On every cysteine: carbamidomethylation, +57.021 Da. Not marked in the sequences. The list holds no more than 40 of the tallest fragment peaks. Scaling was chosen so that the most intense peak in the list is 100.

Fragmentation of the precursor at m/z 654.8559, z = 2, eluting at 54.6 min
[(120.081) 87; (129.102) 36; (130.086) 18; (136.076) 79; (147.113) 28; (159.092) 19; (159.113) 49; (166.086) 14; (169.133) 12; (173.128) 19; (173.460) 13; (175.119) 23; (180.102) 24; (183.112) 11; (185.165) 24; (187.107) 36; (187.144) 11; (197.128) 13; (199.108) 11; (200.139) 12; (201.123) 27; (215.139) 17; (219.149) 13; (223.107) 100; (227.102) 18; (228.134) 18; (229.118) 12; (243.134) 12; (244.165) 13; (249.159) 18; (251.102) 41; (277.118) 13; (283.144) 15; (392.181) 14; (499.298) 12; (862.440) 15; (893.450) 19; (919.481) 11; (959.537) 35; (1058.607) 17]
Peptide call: SYVSEQLELLK
Chance of being right: 90%
Chemical formula: C59H97N13O20
Calculated mass: 1307.6973 Da
Precursor mass error: -0.0 ppm
Explained intensity: 36%
Bonds covered: 3 of 10
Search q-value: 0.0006
Precursor neutral mass: 1307.697 Da
Peak annotations: {"129.102": "y1-H2O", "130.086": "y1-NH3", "136.076": "Y immonium", "147.113": "y1", "223.107": "a2", "251.102": "b2", "959.537": "y8", "1058.607": "y9"}

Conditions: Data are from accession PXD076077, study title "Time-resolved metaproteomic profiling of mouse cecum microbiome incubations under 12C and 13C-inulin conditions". Digest: trypsin. Instrument: Orbitrap Fusion, HCD.